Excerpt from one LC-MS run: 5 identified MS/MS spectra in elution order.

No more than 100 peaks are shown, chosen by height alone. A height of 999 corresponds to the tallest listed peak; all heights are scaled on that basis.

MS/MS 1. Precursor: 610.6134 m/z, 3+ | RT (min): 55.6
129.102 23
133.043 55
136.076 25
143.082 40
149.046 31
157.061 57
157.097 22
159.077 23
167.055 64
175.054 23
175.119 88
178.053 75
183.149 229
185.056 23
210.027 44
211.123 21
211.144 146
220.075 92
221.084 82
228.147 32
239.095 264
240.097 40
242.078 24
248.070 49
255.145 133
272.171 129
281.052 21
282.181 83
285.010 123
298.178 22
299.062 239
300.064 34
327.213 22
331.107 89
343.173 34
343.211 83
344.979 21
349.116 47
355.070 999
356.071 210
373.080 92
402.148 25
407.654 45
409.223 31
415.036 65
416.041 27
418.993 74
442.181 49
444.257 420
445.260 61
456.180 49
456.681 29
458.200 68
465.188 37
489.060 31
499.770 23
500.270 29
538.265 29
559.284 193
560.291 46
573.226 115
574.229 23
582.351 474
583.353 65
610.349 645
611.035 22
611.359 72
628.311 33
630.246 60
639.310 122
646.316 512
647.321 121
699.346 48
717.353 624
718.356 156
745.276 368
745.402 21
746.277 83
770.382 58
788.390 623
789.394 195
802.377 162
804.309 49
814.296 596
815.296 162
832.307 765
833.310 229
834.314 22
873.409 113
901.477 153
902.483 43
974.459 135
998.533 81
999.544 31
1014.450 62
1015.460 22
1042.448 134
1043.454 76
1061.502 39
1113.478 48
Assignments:
- 175.119: y1 +R
- 272.171: y2 +P
- 343.211: y3 +A
- 444.257: y4 +T
- 559.284: y5 +D
- 646.316: y6 +S
- 717.353: y7 +A
- 788.390: y8 +A
- 901.477: y9 +L
- 998.533: y10 +P
- 499.770: y10²⁺
- 228.147: b2 +RA
- 343.173: b3 +D
- 458.200: b4 +D
- 573.226: b5 +D
- 630.246: b6 +G
- 745.276: b7 +D
- 832.307: b8 +S
- 465.188: b9²⁺ +P
- 1042.448: b10 +L
- 1113.478: b11 +A
- 255.145: y2-NH3
- 628.311: y6-H2O
- 699.346: y7-H2O
- 770.382: y8-H2O
- 211.123: b2-NH3
- 814.296: b8-H2O
- 407.654: b8-H2O²⁺
- 456.180: b9-H2O²⁺
- 804.309: a8
- 1014.450: a10
- 143.082: internal AA
- 159.077: internal AS
- 183.149: internal PL-CO
- 211.144: internal PL
- 282.181: internal PLA
- 298.178: internal SPL
- 445.260: y4 13C
- 456.681: b9-H2O²⁺ 13C
- 500.270: y10²⁺ 13C
- 560.291: y5 13C
- 574.229: b5 13C
- 647.321: y6 13C
- 718.356: y7 13C
- 746.277: b7 13C
- 789.394: y8 13C
- 815.296: b8-H2O 13C
- 833.310: b8 13C
- 834.314: b8 13C2
- 902.483: y9 13C
- 999.544: y10 13C
- 1015.460: a10 13C
- 1043.454: b10 13C
Proposed peptides:
1) RADDDGDSPLAASDTAPR (high)
Chemical formula: C72H116N24O32
Further peaks fit a co-eluting peptide: C(cam)STAYTEYAR (2+), giving b2 248.070, b3 349.116, y3 409.223, y4 538.265, y5 639.310, y6 802.377, y7 873.409, y8 974.459

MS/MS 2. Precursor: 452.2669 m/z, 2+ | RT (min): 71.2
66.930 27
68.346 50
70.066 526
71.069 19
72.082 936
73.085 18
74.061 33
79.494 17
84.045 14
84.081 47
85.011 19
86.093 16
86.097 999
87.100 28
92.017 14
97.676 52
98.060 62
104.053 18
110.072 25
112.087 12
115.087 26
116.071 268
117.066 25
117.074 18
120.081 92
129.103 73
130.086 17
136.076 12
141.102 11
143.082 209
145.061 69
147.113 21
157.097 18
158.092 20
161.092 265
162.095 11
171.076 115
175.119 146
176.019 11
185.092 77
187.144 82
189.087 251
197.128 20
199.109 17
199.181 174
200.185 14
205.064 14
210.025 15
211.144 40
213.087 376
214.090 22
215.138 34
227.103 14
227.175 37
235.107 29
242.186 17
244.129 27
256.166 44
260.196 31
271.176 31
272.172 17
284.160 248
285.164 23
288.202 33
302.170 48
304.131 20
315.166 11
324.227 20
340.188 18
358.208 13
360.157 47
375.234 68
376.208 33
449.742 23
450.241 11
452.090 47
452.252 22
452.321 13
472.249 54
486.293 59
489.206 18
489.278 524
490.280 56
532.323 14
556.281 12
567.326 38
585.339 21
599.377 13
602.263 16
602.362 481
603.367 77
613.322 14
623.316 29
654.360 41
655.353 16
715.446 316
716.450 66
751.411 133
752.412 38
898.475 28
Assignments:
- 175.119: y1 +R
- 288.202: y2 +L
- 375.234: y3 +S
- 489.278: y4 +N
- 602.362: y5 +I
- 715.446: y6 +L
- 189.087: b2 +ST
- 302.170: b3 +L
- 158.092: y1-NH3
- 271.176: y2-NH3
- 358.208: y3-NH3
- 472.249: y4-NH3
- 585.339: y5-NH3
- 171.076: b2-H2O
- 284.160: b3-H2O
- 161.092: a2
- 187.144: internal TL-CO
- 197.128: internal TL-H2O
- 199.181: internal LI-CO
- 215.138: internal TL
- 227.175: internal LI
- 315.166: internal INS
- 74.061: imm. T
- 86.097: imm. L/I
- 112.087: imm. R-NH3
- 87.100: imm. L/I 13C
- 162.095: a2 13C
- 200.185: internal LI-CO 13C
- 285.164: b3-H2O 13C
- 490.280: y4 13C
- 603.367: y5 13C
- 716.450: y6 13C
Proposed peptides:
1) STLINSLR (high)
Chemical formula: C38H70N12O13
Further peaks fit a co-eluting peptide: SGVPDFPSTYRK (3+), giving b2 145.061, y1 147.113, b3 244.129, y4 567.326, y5 654.360, y6 751.411, y7 898.475

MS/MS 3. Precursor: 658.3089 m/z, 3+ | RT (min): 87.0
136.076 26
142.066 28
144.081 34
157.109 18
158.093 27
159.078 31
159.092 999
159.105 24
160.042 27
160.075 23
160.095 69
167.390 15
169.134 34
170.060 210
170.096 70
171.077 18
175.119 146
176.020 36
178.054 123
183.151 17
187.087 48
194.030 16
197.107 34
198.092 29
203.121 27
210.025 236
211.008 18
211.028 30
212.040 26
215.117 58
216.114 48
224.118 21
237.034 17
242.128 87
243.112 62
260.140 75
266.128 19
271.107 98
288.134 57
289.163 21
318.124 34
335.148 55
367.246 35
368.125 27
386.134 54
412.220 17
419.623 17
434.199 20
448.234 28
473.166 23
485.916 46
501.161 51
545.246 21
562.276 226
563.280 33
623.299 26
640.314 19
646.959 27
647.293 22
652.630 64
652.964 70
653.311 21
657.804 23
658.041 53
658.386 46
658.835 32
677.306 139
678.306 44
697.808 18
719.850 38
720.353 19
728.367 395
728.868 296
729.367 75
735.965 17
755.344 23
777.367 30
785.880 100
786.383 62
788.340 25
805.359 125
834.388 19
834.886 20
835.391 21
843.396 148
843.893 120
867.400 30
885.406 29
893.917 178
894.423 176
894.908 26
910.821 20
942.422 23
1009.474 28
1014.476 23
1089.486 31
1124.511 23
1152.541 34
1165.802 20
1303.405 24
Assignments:
- 175.119: y1 +R
- 335.148: y2 +C(cam)
- 448.234: y3 +I
- 562.276: y4 +N
- 677.306: y5 +D
- 805.359: y6 +Q
- 942.422: y7 +H
- 1089.486: y8 +F
- 545.246: y8²⁺
- 623.299: y9²⁺ +R
- 728.367: y11²⁺ +PI
- 785.880: y12²⁺ +D
- 843.396: y13²⁺ +D
- 893.917: y14²⁺ +T
- 288.134: b2 +WT
- 157.109: y1-H2O
- 158.093: y1-NH3
- 318.124: y2-NH3
- 788.340: y6-NH3
- 719.850: y11-NH3²⁺
- 777.367: y12-NH3²⁺
- 834.388: y13-H2O²⁺
- 885.406: y14-NH3²⁺
- 867.400: b7-NH3
- 434.199: b7-NH3²⁺
- 1014.476: b8-NH3
- 697.808: b11-NH3²⁺
- 260.140: a2
- 652.630: parent-NH3³⁺
- 367.246: internal PIR
- 159.092: imm. W
- 563.280: y4 13C
- 652.964: parent-NH3³⁺ 13C
- 678.306: y5 13C
- 720.353: y11-NH3²⁺ 13C
- 728.868: y11²⁺ 13C
- 729.367: y11²⁺ 13C2
- 786.383: y12²⁺ 13C
- 834.886: y13-H2O²⁺ 13C
- 835.391: y13-H2O²⁺ 13C2
- 843.893: y13²⁺ 13C
- 894.423: y14²⁺ 13C
Proposed peptides:
1) WTDDPIRFHQDNIC(cam)R (high)
Chemical formula: C85H125N27O26S

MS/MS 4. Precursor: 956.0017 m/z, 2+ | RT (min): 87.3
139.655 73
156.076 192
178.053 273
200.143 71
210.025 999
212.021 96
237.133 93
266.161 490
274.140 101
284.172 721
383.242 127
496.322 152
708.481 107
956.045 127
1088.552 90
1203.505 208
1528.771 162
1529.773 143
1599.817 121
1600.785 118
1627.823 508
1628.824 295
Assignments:
- 284.172: y2 +HK
- 383.242: y3 +V
- 496.322: y4 +L
- 708.481: y6 +IV
- 1203.505: b9
- 1528.771: b12 +IVL
- 1627.823: b13 +V
- 266.161: y2-H2O
- 237.133: internal VH
- 1529.773: b12 13C
- 1628.824: b13 13C
Proposed peptides:
1) WLQDC(cam)RQTDIVLVHK (fairly high)
Chemical formula: C84H135N25O24S

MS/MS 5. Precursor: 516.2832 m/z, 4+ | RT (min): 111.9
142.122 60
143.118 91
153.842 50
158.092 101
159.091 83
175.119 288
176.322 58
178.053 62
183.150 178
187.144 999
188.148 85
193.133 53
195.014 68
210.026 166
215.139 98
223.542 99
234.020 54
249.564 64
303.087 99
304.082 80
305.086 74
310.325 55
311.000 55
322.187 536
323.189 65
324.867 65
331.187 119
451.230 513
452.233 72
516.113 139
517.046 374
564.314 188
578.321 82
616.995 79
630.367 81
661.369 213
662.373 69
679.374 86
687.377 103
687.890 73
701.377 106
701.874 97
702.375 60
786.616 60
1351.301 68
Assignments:
- 175.119: y1 +R
- 322.187: y2 +F
- 451.230: y3 +E
- 564.314: y4 +I
- 661.369: y5 +P
- 331.187: y5²⁺
- 578.321: y14³⁺
- 215.139: b2 +TL
- 701.377: b12²⁺
- 158.092: y1-NH3
- 187.144: a2
- 188.148: a2 13C
- 323.189: y2 13C
- 452.233: y3 13C
- 662.373: y5 13C
- 701.874: b12²⁺ 13C
- 702.375: b12²⁺ 13C2
Proposed peptides:
1) TLDVREYRPLGTPIEFR (fairly high)
Chemical formula: C93H148N26O27

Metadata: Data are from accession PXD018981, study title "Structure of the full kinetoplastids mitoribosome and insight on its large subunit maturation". Species listed for the study: Leishmania tarentolae and Trypanosoma cruzi cruzi. Protein digestion was performed with trypsin. These are HCD spectra acquired on Q Exactive.